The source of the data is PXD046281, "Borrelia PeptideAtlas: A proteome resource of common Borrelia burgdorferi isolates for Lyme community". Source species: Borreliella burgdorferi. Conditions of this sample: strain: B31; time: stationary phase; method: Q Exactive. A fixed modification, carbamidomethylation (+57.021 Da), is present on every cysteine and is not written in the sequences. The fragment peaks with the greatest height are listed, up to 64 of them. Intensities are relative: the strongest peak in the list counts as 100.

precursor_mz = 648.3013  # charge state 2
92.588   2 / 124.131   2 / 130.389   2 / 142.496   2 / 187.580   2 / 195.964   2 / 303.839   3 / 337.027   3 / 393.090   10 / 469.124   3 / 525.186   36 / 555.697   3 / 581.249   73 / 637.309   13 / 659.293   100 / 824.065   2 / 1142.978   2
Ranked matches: unidentified
Observed mass: 1294.588 Da